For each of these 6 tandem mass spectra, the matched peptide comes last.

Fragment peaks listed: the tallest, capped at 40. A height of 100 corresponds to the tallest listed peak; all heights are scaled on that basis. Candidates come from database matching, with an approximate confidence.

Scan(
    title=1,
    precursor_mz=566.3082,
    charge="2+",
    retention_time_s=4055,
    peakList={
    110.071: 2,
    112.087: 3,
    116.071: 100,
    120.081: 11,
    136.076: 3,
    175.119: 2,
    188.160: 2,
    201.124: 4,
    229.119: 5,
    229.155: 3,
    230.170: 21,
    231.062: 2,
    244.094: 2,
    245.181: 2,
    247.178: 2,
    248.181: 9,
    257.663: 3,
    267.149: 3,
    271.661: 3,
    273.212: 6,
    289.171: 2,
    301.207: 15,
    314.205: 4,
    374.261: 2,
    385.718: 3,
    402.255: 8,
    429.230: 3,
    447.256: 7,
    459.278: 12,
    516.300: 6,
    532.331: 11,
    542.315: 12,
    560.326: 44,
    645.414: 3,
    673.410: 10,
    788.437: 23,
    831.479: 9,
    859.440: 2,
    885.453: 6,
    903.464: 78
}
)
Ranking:
1. [TMT6plex]-ATGTLDDLP (prob. 0.99)
Molecular formula: C46[13C]4H83N10[15N]O18
Annotated peaks:
116.071,y1
903.464,b7
560.326,b4
788.437,b6
230.170,intact tag
301.207,b1
459.278,b3
542.315,b4-18
532.331,a4
673.410,b5
402.255,b2
273.212,a1
885.453,b7-18
229.119,int. LD
201.124,int. LD-28
645.414,a5
229.155,y2
374.261,a2
231.062,int. DD

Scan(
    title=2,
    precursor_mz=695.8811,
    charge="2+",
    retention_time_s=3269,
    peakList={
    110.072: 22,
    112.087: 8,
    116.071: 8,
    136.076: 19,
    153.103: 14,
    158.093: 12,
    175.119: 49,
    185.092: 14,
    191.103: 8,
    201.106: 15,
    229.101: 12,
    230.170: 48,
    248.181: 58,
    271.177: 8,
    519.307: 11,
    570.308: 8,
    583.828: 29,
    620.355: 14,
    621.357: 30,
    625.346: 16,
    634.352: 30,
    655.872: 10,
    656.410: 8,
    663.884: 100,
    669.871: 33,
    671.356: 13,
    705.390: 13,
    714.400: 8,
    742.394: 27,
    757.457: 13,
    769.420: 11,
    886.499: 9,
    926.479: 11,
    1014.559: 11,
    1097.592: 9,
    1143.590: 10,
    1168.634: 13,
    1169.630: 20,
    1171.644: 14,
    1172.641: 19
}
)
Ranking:
1. [TMT6plex]-M[Oxidation]QETAPSILR (prob. 0.90)
Molecular formula: C56[13C]4H104N15[15N]O19S
Annotated peaks:
663.884,precursor-64^2+
175.119,y1
230.170,intact tag
742.394,b5-64
757.457,y7
671.356,b4-64
158.093,y1-17
1014.559,y9
926.479,b7-64
886.499,y8
656.410,y6
112.087,immonium R-17
570.308,b3-64
271.177,y2-17

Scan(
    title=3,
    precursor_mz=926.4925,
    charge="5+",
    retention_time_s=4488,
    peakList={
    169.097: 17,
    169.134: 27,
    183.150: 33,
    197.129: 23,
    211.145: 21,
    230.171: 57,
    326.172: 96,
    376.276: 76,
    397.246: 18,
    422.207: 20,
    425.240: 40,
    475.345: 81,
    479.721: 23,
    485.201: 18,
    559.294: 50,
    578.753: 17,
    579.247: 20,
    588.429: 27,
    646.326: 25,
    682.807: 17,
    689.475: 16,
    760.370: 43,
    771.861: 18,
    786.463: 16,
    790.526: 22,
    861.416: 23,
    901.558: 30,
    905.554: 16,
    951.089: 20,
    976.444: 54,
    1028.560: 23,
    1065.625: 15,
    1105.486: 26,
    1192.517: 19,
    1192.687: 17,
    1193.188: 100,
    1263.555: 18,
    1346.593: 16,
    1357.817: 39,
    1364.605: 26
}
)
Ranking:
1. [TMT6plex]-EAESNTDESATPVPIDVSTAPASNDVSK[TMT6plex]PLEIDTTLVK[TMT6plex] (prob. 0.99)
Molecular formula: C191[13C]12H334N45[15N]3O73
Annotated peaks:
1193.188,y18^2+
326.172,int. PID
475.345,y2
376.276,y1
230.171,intact tag
976.444,b7
559.294,b3
760.370,b5
425.240,int. VPID
1357.817,y10
183.150,int. PI-28
901.558,y12^2+
169.134,int. PV-28
588.429,y3
1364.605,b11
1105.486,b8
646.326,b4
197.129,int. PV
861.416,b6
790.526,y5
211.145,int. PI
951.089,y13^2+
1192.517,b9
1263.555,b10
485.201,int. PASND
169.097,int. AP
1346.593,b11-18
905.554,y6
689.475,y4
1065.625,y15^2+

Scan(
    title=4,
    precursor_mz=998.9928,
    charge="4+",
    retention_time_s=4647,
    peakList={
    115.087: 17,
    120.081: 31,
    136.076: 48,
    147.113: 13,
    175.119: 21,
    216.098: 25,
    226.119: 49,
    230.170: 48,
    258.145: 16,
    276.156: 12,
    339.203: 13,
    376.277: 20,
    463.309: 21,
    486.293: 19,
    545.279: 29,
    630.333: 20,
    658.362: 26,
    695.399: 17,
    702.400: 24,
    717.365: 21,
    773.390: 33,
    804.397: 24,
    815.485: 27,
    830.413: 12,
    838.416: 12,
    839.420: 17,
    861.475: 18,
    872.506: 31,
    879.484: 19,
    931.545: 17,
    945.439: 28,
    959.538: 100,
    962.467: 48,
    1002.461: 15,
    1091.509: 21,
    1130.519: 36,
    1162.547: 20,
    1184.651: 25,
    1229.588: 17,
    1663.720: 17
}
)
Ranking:
1. [TMT6plex]-LGNSTLGSPQLSQITFGASQLGGEEEAEGTSSGGQVNR (prob. 0.90)
Molecular formula: C163[13C]4H271N48[15N]O64
Annotated peaks:
959.538,b8
226.119,int. PQ
962.467,y10
230.170,intact tag
120.081,immonium F
872.506,b7
945.439,y10-17
815.485,b6
216.098,int. SQ
1184.651,b10
702.400,b5
804.397,y8
717.365,y7
175.119,y1
1091.509,y11
1162.547,y12
630.333,y6
1663.720,y17
931.545,a8
258.145,int. LGS
339.203,int. PQL

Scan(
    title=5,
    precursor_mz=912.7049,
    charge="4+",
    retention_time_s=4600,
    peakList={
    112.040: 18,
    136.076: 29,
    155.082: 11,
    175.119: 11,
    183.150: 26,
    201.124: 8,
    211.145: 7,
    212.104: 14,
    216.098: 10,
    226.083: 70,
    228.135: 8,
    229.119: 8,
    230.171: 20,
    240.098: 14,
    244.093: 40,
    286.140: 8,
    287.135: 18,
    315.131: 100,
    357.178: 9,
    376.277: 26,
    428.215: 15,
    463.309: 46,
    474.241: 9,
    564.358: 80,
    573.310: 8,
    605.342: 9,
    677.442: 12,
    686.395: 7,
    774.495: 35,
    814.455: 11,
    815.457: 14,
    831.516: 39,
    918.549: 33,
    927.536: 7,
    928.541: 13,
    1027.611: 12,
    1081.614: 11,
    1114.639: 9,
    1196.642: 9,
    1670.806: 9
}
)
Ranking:
1. [Acetyl]-SNAINQNGTGLEQQVAGLDLNGGSADYSGPITSK[TMT6plex] (prob. 0.90)
Molecular formula: C150[13C]4H248N43[15N]O58
Annotated peaks:
315.131,b3
564.358,y3
226.083,b2-18
463.309,y2
244.093,b2
831.516,y6
774.495,y5
918.549,y7
136.076,immonium Y
183.150,int. PI-28
376.277,y1
230.171,intact tag
287.135,a3
428.215,b4
677.442,y4
1081.614,y8
155.082,int. GP
216.098,a2
1196.642,y9
357.178,int. AGLD
286.140,int. GLD
229.119,int. LD
201.124,int. LD-28
228.135,int. IN
211.145,int. PI

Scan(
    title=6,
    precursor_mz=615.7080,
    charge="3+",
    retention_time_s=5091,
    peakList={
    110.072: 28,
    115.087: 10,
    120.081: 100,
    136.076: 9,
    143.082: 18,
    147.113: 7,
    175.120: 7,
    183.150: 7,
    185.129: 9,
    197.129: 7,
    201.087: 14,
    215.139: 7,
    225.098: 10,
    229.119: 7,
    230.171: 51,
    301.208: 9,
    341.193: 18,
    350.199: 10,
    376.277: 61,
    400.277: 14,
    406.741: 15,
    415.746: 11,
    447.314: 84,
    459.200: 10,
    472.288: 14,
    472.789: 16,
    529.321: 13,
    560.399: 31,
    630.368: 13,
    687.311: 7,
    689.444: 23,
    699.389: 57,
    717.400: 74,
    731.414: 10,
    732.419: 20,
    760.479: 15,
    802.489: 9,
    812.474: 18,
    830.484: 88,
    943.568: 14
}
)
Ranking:
1. [TMT6plex]-AVETSLLAAAELAK[TMT6plex] (prob. 0.99)
Molecular formula: C77[13C]8H147N17[15N]2O25
Annotated peaks:
830.484,b6
447.314,y2
717.400,b5
376.277,y1
699.389,b5-18
230.171,intact tag
560.399,y3
689.444,y4
812.474,b6-18
143.082,int. AA
760.479,y5
943.568,b7
400.277,b2
201.087,int. AE
529.321,b3
630.368,b4
115.087,int. AA-28
301.208,b1
185.129,int. LA
802.489,a6
229.119,int. VE

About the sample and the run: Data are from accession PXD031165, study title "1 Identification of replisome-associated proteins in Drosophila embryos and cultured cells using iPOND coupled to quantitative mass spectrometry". The origin of the sample is Drosophila melanogaster. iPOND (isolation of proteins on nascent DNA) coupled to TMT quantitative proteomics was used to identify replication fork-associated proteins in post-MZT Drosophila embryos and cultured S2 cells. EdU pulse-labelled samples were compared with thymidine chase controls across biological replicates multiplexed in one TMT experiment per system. The sample: extract: iPOND streptavidin pull-down of EdU-labelled nascent chromatin; multiplexed conditions: EdU pulse and thymidine chase replicates. Enzyme used for proteolysis: trypsin. Fragmentation method: HCD.